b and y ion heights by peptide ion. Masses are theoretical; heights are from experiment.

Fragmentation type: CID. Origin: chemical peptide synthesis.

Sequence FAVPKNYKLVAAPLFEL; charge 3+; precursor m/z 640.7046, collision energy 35
219.113 12 b2
261.145 26 y2
318.181 19 b3
329.190 1 b6^2+
408.213 28 y3
415.234 1 b4
474.769 3 b8^2+
521.297 1 y4
531.311 6 b9^2+
543.329 10 b5
580.845 62 b10^2+
616.364 82 b11^2+
618.350 92 y5
632.371 6 y11^2+
651.882 111 b12^2+
657.372 1 b6
689.387 25 y6
689.392 25 y12^2+
700.408 9 b13^2+
753.440 1 y13^2+
756.951 430 b14^2+
760.424 21 y7
801.966 26 y14^2+
820.435 3 b7
830.485 537 b15^2+
851.501 14 y15^2+
859.492 5 y8
887.019 3 y16^2+
895.006 999 b16^2+
948.530 1 b8
972.576 2 y9
1100.671 1 y10
1160.683 1 b10
1231.720 1 b11
1302.757 1 b12

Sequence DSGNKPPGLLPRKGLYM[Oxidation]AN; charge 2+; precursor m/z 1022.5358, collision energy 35
351.133 5 y3
374.131 40 b4
490.264 1 b10^2+
502.226 37 b5
514.197 6 y4
533.279 2 y9^2+
599.278 31 b6
627.281 4 y5
646.363 4 y11^2+
680.888 8 b13^2+
684.302 12 y6
696.331 6 b7
709.399 4 b14^2+
723.400 16 y13^2+
753.353 14 b8
765.941 23 b15^2+
771.927 206 y14^2+
812.397 15 y7
847.473 57 b16^2+
866.437 50 b9
920.991 86 b17^2+
921.506 86 y17^2+
956.509 937 b18^2+
965.022 999 y18^2+
968.498 43 y8
979.521 130 b10
1065.551 138 y9
1076.573 6 b11
1178.635 63 y10
1232.675 15 b12
1291.719 10 y11
1348.741 34 y12
1360.770 38 b13
1417.791 7 b14
1445.793 56 y13
1530.875 13 b15
1542.846 346 y14
1670.941 3 y15
1693.938 5 b16
1784.984 1 y16

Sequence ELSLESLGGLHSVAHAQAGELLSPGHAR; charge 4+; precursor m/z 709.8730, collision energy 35
208.779 1 y6^3+
220.622 2 y4^2+
243.134 29 b2
246.156 10 y2
269.148 107 y5^2+
284.168 3 y8^3+
312.664 92 y6^2+
327.182 1 y9^3+
330.166 24 b3
346.189 1 y10^3+
369.206 13 y7^2+
369.868 4 y11^3+
383.215 12 y3
412.555 4 y12^3+
440.236 53 y4
443.250 6 b4
481.920 17 y14^3+
490.270 7 y9^2+
505.599 12 y15^3+
510.935 3 b15^3+
518.780 10 y10^2+
534.614 1 b16^3+
537.289 315 y5
538.622 80 y16^3+
554.299 96 y11^2+
567.632 29 y17^3+
568.801 14 b11^2+
577.300 8 b17^3+
600.979 13 b18^3+
612.317 3 b12^2+
613.319 55 y18^3+
618.328 29 y12^2+
619.987 7 b19^3+
624.321 245 y6
651.013 21 y19^3+
653.847 31 y13^2+
659.325 18 b6
670.021 95 y20^3+
689.028 519 y21^3+
697.370 25 b14^2+
700.695 12 b21^3+
722.376 33 y14^2+
726.722 190 y22^3+
737.405 62 y7
738.390 47 b22^3+
755.733 832 y23^3+
757.895 37 y15^2+
765.899 12 b15^2+
767.401 52 b23^3+
772.409 23 b7
798.747 722 y24^3+
799.752 32 b24^3+
801.418 19 b16^2+
807.429 11 y16^2+
818.759 3 b25^3+
829.430 25 b8
836.442 165 y25^3+
850.489 32 y8
850.945 32 y17^2+
864.445 37 b26^3+
865.447 999 b17^2+
865.453 999 y26^3+
886.452 50 b9
888.124 5 b27^3+
900.966 5 b18^2+
903.147 9 y27^3+
929.476 22 b19^2+
976.016 13 y19^2+
979.532 10 y9
993.998 62 b20^2+
999.536 5 b10
1004.527 3 y20^2+
1036.553 9 y10
1050.540 169 b21^2+
1089.580 20 y22^2+
1107.082 46 b22^2+
1107.591 37 y11
1133.096 66 y23^2+
1136.595 1 b11
1150.598 21 b23^2+
1223.627 1 b12
1227.635 1 b25^2+
1235.649 6 y12
1297.675 1 y26^2+
1306.686 1 y13
1322.695 3 b13
1393.732 1 b14

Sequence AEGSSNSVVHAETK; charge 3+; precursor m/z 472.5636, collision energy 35
147.113 1 y1
201.087 93 b2
224.624 1 y4^2+
248.160 19 y2
258.108 6 b3
293.153 2 y5^2+
342.687 2 y6^2+
345.140 4 b4
377.203 1 y3
392.222 3 y7^2+
432.173 2 b5
435.738 7 y8^2+
448.240 4 y4
484.725 2 b10^2+
492.759 10 y9^2+
520.244 1 b11^2+
536.275 53 y10^2+
546.215 1 b6
579.791 35 y11^2+
584.765 12 b12^2+
585.299 18 y5
608.302 999 y12^2+
633.247 1 b7
635.289 1 b13^2+
672.823 30 y13^2+
684.367 9 y6
732.316 1 b8
783.436 2 y7
831.384 1 b9
870.468 1 y8
968.443 7 b10
984.511 1 y9
1071.543 1 y10

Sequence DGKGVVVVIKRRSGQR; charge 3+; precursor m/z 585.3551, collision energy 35
173.056 1 b2
175.119 26 y1
224.119 4 y4^2+
229.124 1 b5^2+
301.151 27 b3
302.170 20 y5^2+
303.178 4 y2
328.192 4 b7^2+
358.172 54 b4
360.199 9 y3
434.269 6 b9^2+
444.268 28 y7^2+
447.231 48 y4
457.241 102 b5
498.316 39 b10^2+
500.810 28 y8^2+
550.344 84 y9^2+
556.309 58 b6
576.367 277 b11^2+
599.878 114 y10^2+
603.332 21 y5
649.412 999 y11^2+
654.417 50 b12^2+
655.377 77 b7
697.933 195 b13^2+
698.947 175 y12^2+
726.444 23 b14^2+
727.457 864 y13^2+
754.446 19 b8
759.433 16 y6
790.473 138 b15^2+
791.505 80 y14^2+
867.530 3 b9
887.528 3 y7
995.625 22 b10
1151.726 3 b11
1297.818 5 y11

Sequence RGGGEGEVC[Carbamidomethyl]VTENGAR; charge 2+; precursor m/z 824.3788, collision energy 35
246.156 9 y2
303.178 33 y3
328.173 48 b4
417.220 573 y4
451.693 17 b9^2+
457.215 321 b5
501.227 40 b10^2+
503.243 21 y9^2+
514.237 64 b6
546.263 61 y5
551.751 30 b11^2+
596.275 24 y11^2+
616.272 25 b12^2+
643.279 669 b7
647.311 114 y6
673.294 43 b13^2+
689.307 17 y13^2+
701.804 107 b14^2+
737.323 33 b15^2+
742.348 373 b8
746.328 123 y15^2+
746.379 123 y7
902.378 219 b9
906.410 218 y8
1001.447 426 b10
1005.478 612 y9
1102.495 251 b11
1134.521 73 y10
1191.542 780 y11
1231.537 999 b12
1320.585 22 y12
1345.580 144 b13
1377.606 28 y13
1402.602 114 b14
1434.628 105 y14
1473.639 345 b15
1491.649 434 y15

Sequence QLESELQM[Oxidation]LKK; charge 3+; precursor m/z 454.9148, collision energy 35
138.108 1 y2^2+
147.113 31 y1
194.650 3 y3^2+
242.150 43 b2
268.167 20 y4^2+
275.208 13 y2
332.197 77 y5^2+
371.193 20 b3
388.292 12 y3
388.739 509 y6^2+
453.260 1 y7^2+
496.776 999 y8^2+
535.327 29 y4
561.297 976 y9^2+
587.267 20 b5
608.816 64 b10^2+
617.839 61 y10^2+
663.386 20 y5
776.470 4 y6
992.544 1 y8
1088.529 2 b9

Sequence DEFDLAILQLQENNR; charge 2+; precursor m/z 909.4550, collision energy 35
289.162 40 y2
392.145 28 b3
403.205 248 y3
451.228 1 y7^2+
507.172 88 b4
532.247 677 y4
564.312 7 y9^2+
620.256 112 b5
656.373 22 y11^2+
660.306 851 y5
691.293 451 b6
713.886 20 y12^2+
773.390 566 y6
787.420 133 y13^2+
804.377 826 b7
901.449 468 y7
917.461 214 b8
1014.533 999 y8
1045.520 304 b9
1127.617 442 y9
1158.604 771 b10
1198.654 244 y10
1286.663 351 b11
1311.738 50 y11
1415.705 224 b12
1426.765 27 y12
1529.748 105 b13
1643.791 58 b14

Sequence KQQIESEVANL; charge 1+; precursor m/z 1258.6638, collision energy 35
385.219 12 b3
416.250 3 y4
498.303 68 b4
545.293 3 y5
627.346 156 b5
632.325 8 y6
714.378 78 b6
761.368 16 y7
843.421 314 b7
874.452 20 y8
942.489 999 b8
1002.510 28 y9
1013.526 920 b9
1127.569 790 b10
1130.569 63 y10